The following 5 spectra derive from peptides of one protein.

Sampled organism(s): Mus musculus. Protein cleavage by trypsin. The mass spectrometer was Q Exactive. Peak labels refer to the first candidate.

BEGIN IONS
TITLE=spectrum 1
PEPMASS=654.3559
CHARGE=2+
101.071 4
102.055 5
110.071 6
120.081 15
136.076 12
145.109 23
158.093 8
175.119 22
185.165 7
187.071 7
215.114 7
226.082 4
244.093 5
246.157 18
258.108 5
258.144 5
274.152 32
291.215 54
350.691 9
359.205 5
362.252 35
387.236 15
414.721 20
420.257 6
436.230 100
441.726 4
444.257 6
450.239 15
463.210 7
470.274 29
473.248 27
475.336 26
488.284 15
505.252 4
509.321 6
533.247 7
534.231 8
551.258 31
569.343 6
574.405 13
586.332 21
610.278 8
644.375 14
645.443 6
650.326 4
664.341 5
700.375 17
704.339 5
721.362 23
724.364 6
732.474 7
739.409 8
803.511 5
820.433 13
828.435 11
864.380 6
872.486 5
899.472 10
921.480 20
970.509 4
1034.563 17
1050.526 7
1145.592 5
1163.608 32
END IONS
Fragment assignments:
175.119  y1
436.230  y4
551.258  y5
664.341  y6
721.362  y7
820.433  y8
921.480  y9
1034.563  y10
274.152  b1
387.236  b2
488.284  b3
644.375  b5
872.486  b7
158.093  y1-17
215.114  y2-17
534.231  y5-17
704.339  y7-17
470.274  b3-18
569.343  b4-18
246.157  a1
258.144  int TVG
102.055  Imm-E
120.081  Imm-F
145.109  cleaved tag
Candidate peptides:
* (itraq4)-ELTVGIN(deam)GFGR	99%

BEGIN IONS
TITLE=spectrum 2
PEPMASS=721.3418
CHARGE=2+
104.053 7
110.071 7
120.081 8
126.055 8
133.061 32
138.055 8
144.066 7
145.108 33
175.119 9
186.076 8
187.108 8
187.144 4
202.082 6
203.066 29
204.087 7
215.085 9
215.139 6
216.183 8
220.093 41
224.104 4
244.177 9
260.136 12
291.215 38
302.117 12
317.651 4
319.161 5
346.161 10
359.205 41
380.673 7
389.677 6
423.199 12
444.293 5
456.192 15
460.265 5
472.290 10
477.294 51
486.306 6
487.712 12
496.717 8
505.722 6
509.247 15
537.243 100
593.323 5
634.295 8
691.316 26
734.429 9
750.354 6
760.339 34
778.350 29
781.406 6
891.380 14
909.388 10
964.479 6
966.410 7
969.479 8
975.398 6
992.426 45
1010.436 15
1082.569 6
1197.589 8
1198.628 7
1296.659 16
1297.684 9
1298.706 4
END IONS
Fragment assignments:
133.061  y1
220.093  y2
319.161  y3
260.136  b1
423.199  b2
537.243  b3
634.295  b4
691.316  b5
778.350  b6
909.388  b7
1010.436  b8
202.082  y2-18
203.066  y2-17
760.339  b6-18
891.380  b7-18
992.426  b8-18
509.247  a3
750.354  a6
187.108  int VS
187.144  int TI-28
215.139  int TI
104.053  Imm-M
145.108  cleaved tag
Candidate peptides:
* (itraq4)-DYNPGSMTIVSN	99%

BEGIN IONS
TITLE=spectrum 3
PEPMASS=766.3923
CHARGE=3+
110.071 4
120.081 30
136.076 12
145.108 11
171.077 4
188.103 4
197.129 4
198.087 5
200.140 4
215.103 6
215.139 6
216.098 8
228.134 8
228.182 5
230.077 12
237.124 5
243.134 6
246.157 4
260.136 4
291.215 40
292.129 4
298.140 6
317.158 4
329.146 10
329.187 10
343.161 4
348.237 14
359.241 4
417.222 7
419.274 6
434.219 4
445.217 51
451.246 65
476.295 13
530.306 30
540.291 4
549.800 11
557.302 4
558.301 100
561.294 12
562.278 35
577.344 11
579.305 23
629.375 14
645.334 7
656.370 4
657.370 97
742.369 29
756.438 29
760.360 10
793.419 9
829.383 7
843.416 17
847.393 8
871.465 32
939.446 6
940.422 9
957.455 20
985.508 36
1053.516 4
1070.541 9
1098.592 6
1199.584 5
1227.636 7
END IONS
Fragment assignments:
291.215  y1
451.246  y2
579.305  y3
742.369  y4
843.416  y5
957.455  y6
1070.541  y7
1199.584  y8
260.136  b1
317.158  b2
445.217  b3
558.301  b4
657.370  b5
756.438  b6
871.465  b7
985.508  b8
1098.592  b9
1227.636  b10
434.219  y2-17
561.294  y3-18
562.278  y3-17
939.446  y6-18
1053.516  y7-17
540.291  b4-18
417.222  a3
530.306  a4
629.375  a5
188.103  int NT-28
198.087  int NT-18
200.140  int NL-28
215.103  int VD
215.139  int LE-28
216.098  int NT
228.134  int NL
230.077  int DN
243.134  int LE
292.129  int YQ
329.146  int VDN
343.161  int DNL
136.076  Imm-Y
145.108  cleaved tag
Candidate peptides:
* (itraq4)-N(deam)GQLVVDNLEINTYQC(cam)K(itraq4)	99%

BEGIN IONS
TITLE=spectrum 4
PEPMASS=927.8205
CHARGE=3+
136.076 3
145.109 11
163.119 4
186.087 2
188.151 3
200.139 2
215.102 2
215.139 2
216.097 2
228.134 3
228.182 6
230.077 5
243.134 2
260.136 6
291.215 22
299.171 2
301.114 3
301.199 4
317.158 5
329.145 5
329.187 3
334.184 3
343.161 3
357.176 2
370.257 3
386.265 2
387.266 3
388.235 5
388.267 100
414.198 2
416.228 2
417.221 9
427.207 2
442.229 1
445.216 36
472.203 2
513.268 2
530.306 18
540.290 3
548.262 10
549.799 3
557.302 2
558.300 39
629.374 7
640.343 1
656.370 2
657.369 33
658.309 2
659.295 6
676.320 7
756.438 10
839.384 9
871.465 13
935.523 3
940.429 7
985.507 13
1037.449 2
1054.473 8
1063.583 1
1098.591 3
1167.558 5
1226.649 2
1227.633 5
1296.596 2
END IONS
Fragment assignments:
291.215  y1
388.267  y2
935.523  y5
1063.583  y6
1226.649  y7
260.136  b1
317.158  b2
445.216  b3
558.300  b4
657.369  b5
756.438  b6
871.465  b7
985.507  b8
1098.591  b9
1227.633  b10
370.257  y2-18
427.207  b3-18
540.290  b4-18
640.343  b5-17
417.221  a3
530.306  a4
629.374  a5
186.087  int GQ
200.139  int NL-28
215.102  int VD
215.139  int LE-28
216.097  int NT
228.134  int NL
230.077  int DN
243.134  int LE
299.171  int GQL
329.145  int VDN
343.161  int DNL
357.176  int NLE
442.229  int VDNL
472.203  int DNLE
548.262  int C(cam)K(itraq4)D
676.320  int QC(cam)K(itraq4)D
136.076  Imm-Y
145.109  cleaved tag
Candidate peptides:
* (itraq4)-N(deam)GQLVVDNLEINTYQC(cam)K(itraq4)DPK(itraq4)	99%

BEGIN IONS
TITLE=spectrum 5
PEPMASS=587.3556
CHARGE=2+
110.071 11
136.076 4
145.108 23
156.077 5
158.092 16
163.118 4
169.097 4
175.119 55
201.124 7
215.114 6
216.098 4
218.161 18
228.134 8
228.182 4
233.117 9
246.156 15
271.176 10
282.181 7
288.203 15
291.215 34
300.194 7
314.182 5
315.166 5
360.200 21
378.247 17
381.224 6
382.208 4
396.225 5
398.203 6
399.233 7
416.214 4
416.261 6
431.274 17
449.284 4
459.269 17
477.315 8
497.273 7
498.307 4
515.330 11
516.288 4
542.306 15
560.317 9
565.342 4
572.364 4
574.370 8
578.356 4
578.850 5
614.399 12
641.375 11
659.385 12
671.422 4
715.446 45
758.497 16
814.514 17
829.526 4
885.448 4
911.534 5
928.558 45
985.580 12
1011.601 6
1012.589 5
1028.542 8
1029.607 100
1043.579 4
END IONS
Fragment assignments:
175.119  y1
288.203  y2
416.261  y3
515.330  y4
614.399  y5
715.446  y6
814.514  y7
928.558  y8
246.156  b1
360.200  b2
459.269  b3
560.317  b4
659.385  b5
158.092  y1-17
271.176  y2-17
399.233  y3-17
498.307  y4-17
911.534  y8-17
542.306  b4-18
641.375  b5-18
218.161  a1
431.274  a3
578.356  parent-18^2
578.850  parent-17^2
201.124  int VT
228.134  int VQ
282.181  int VTV-18
300.194  int VTV
315.166  int NVT
145.108  cleaved tag
Candidate peptides:
* (itraq4)-TNVTVVQLR	99%

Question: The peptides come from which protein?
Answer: Glyceraldehyde-3-phosphate dehydrogenase, testis-specific (Gapdhs, Q64467).

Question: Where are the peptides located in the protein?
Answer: TNVTVVQLR (9-17), ELTVGINGFGR (107-117), NGQLVVDNLEINTYQCK (167-183), NGQLVVDNLEINTYQCKDPK (167-186), DYNPGSMTIVSN (242-253).

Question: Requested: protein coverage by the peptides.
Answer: Out of 440 residues, 52; that is 12%.